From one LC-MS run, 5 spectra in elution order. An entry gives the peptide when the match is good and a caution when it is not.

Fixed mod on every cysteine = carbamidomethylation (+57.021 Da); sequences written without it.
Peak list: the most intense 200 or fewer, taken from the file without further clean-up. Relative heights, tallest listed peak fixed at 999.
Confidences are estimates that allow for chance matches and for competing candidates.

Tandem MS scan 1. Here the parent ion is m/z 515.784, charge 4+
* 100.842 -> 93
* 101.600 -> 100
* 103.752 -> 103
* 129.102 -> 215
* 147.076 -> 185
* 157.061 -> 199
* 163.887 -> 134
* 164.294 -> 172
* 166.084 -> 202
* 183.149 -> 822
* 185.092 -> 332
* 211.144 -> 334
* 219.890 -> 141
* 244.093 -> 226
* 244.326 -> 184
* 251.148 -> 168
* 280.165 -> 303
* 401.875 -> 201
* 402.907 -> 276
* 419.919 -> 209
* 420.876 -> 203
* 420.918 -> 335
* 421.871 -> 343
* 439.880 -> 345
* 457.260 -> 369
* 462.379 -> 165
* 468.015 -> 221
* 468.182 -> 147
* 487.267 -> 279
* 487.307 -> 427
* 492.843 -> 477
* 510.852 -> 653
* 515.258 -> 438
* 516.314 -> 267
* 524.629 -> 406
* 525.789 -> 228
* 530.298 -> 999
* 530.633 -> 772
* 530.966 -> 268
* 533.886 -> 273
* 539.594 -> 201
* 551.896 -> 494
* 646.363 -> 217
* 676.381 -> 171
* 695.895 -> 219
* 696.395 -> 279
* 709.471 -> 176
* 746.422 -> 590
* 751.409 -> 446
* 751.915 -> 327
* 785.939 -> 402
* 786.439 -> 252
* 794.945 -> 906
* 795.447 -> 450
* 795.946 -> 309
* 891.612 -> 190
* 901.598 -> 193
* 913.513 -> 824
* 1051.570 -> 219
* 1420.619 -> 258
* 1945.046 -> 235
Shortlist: {"SSSPLPTVQLHPQSPTAGKK": "strong"}
PTMs: none
Calculated monoisotopic mass: 2059.1062 Da
Intensity explained: 41%
Species: Homo sapiens
Neutral mass: 2059.107 Da
Explained peaks: y1-H2O = 129.102; a2 = 147.076; b2-H2O = 157.061; b3-H2O = 244.093; y9++ = 457.260; y10++ = 525.789; y15+++ = 530.298; y15+++ iso1 = 530.633; y15+++ iso2 = 530.966; y12++ = 646.363; internal-PTVQLH = 676.381; y13++ = 695.895; y13++ iso1 = 696.395; y14++ = 746.422; y15-H2O++ = 785.939; y15-H2O++ iso1 = 786.439; y15++ = 794.945; y15++ iso1 = 795.447; y15++ iso2 = 795.946; y9 = 913.513

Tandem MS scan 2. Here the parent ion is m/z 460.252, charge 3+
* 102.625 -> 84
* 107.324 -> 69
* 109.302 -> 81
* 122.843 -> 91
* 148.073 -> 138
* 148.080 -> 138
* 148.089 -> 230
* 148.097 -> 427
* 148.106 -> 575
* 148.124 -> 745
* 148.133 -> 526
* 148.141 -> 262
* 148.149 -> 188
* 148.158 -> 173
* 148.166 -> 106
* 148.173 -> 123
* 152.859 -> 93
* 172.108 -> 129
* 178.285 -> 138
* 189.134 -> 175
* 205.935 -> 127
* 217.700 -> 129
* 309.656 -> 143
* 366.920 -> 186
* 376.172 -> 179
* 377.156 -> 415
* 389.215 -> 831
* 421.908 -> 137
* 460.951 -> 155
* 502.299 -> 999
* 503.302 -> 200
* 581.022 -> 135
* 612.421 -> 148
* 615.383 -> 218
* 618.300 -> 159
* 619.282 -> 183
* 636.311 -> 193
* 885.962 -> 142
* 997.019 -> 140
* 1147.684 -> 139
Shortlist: {"LKM[Oxidation]LEVPYVDR": "weak"}
Neutral mass: 1377.734 Da
Explained peaks: b3 = 389.215; b4 = 502.299; b4 iso1 = 503.302

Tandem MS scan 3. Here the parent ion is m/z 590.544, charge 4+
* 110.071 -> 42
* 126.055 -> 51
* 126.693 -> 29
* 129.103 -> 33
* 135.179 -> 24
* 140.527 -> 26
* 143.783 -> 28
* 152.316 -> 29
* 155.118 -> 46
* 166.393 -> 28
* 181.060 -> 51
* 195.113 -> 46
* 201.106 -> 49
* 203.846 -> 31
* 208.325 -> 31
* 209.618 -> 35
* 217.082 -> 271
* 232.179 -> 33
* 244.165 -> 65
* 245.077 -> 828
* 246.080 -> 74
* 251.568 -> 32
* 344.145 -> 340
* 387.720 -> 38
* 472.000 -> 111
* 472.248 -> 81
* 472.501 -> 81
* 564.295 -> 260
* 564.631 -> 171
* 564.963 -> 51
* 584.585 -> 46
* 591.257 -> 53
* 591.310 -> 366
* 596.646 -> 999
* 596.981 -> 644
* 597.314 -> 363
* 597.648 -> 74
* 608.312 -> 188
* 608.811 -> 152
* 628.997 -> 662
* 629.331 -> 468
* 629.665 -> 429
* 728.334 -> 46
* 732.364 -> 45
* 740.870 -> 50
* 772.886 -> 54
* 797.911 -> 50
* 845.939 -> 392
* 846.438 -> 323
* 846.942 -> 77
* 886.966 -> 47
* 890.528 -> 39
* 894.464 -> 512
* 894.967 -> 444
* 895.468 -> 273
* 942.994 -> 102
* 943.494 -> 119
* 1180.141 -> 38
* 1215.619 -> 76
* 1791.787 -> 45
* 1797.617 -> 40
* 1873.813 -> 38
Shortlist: {"DEVMPPPLQHPQTDRLTCPK": "strong"}
PTMs: only the fixed ones
Calculated monoisotopic mass: 2358.1460 Da
Intensity explained: 84%
Species: Homo sapiens
Neutral mass: 2358.147 Da
Explained peaks: H immonium = 110.071; y1-H2O = 129.103; internal-PP = 195.113; a2 = 217.082; y2 = 244.165; b2 = 245.077; b2 iso1 = 246.080; b3 = 344.145; y6++ = 387.720; y14+++ = 564.295; y14+++ iso1 = 564.631; y14+++ iso2 = 564.963; y15+++ = 596.646; y15+++ iso1 = 596.981; y15+++ iso2 = 597.314; y15+++ iso3 = 597.648; y10++ = 608.312; y10++ iso1 = 608.811; y16+++ = 628.997; y16+++ iso1 = 629.331; y16+++ iso2 = 629.665; y12-NH3++ = 732.364; y12++ = 740.870; y14++ = 845.939; y14++ iso1 = 846.438; y14++ iso2 = 846.942; y15++ = 894.464; y15++ iso1 = 894.967; y15++ iso2 = 895.468; y16++ = 942.994; y16++ iso1 = 943.494; y10 = 1215.619

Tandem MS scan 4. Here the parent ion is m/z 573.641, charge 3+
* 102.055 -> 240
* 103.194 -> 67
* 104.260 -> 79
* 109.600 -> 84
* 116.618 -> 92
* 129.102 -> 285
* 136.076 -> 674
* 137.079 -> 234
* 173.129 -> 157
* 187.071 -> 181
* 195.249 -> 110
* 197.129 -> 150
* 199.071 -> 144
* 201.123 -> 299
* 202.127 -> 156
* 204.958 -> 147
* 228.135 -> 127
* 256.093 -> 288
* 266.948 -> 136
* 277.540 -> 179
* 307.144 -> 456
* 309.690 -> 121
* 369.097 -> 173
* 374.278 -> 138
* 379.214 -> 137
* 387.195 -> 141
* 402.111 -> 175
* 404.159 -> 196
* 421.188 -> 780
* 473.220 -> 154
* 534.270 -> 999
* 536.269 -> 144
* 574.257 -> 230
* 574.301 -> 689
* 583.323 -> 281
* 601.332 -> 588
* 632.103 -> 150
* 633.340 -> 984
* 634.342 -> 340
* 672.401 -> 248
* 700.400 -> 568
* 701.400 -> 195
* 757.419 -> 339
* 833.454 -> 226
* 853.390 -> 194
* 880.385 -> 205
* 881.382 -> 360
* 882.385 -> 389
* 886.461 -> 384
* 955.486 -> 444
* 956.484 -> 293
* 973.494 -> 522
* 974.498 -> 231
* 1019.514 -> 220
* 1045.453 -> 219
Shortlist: {"RTELTVGESIVLNCK": "very strong"}
PTMs: only the fixed ones
Calculated monoisotopic mass: 1717.9033 Da
Intensity explained: 63%
Species: Homo sapiens
Neutral mass: 1717.901 Da
Explained peaks: E immonium = 102.055; y1-H2O = 129.102; internal-TV-CO = 173.129; internal-GE = 187.071; internal-TV = 201.123; internal-LN = 228.135; y2 = 307.144; b7++ = 379.214; b3 = 387.195; y3-NH3 = 404.159; y3 = 421.188; y4 = 534.270; b5-H2O = 583.323; b5 = 601.332; y5 = 633.340; y5 iso1 = 634.342; a6 = 672.401; b6 = 700.400; b6 iso1 = 701.400; b7 = 757.419; y7 = 833.454; b8 = 886.461; b9-H2O = 955.486; b9-H2O iso1 = 956.484; b9 = 973.494; b9 iso1 = 974.498; y9 = 1019.514

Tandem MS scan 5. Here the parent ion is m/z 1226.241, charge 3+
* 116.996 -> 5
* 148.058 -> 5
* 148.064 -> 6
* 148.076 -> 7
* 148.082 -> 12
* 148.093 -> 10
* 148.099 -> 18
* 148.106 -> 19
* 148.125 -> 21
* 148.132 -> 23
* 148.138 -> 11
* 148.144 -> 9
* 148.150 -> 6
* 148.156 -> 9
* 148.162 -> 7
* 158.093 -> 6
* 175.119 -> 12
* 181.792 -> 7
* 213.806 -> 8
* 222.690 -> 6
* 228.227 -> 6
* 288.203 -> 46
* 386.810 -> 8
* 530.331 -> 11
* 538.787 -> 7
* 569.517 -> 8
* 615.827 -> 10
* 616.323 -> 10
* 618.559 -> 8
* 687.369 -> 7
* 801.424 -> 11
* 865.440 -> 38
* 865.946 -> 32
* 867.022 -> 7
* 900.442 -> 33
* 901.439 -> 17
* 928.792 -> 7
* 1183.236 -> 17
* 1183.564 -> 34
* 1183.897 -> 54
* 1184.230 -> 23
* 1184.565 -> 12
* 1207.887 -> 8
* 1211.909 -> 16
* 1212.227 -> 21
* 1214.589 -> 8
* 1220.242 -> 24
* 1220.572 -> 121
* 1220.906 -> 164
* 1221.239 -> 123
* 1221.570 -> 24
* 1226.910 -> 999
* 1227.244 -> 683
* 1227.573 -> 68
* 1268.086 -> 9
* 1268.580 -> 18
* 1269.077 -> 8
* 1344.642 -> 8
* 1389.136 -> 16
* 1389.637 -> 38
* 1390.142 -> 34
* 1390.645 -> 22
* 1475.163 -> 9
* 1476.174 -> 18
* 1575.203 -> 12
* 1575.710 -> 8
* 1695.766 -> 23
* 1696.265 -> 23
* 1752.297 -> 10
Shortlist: {"ELRETVGDLEAMNEMNDELQENARETELELR": "strong"}
PTMs: none
Calculated monoisotopic mass: 3675.6992 Da
Intensity explained: 27%
Species: Homo sapiens
Neutral mass: 3675.701 Da
Explained peaks: y1-NH3 = 158.093; y1 = 175.119; y2 = 288.203; y4 = 530.331; y10++ = 615.827; y14++ = 865.440; y14++ iso1 = 865.946; b8 = 900.442; b8 iso1 = 901.439; prec-H2O+++ = 1220.242; prec-NH3+++ = 1220.572; prec-NH3+++ iso1 = 1220.906; prec-NH3+++ iso2 = 1221.239; prec-NH3+++ iso3 = 1221.570; y21++ = 1268.086; y21++ iso1 = 1268.580; y21++ iso2 = 1269.077; b12 = 1344.642; y23++ = 1389.136; y23++ iso1 = 1389.637; y23++ iso2 = 1390.142; y23++ iso3 = 1390.645; y25++ = 1475.163; y27++ = 1575.203; y27++ iso1 = 1575.710

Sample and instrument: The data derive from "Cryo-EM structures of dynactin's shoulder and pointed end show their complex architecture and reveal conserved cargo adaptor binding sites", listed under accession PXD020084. The sample derives from Homo sapiens. Structural study of the dynactin complex combining cryo-EM with crosslinking mass spectrometry to build models of the shoulder and pointed end. Purified dynactin was crosslinked with BS3, digested, and crosslinked peptides were enriched by strong cation exchange and size exclusion chromatography fractionation before LC-MS/MS; crosslinks support subunit assignment. Recorded for this sample: run type: fraction series; material: purified dynactin complex from brain; treatment: BS3 crosslinking; dose: 1.5 mM BS3; time: 2 hours crosslinking at 4 °C; extract: strong cation exchange crosslink enrichment; fraction: SCX fractions 18-19. Proteolysis was carried out with trypsin. The spectra were recorded on Orbitrap Fusion Lumos.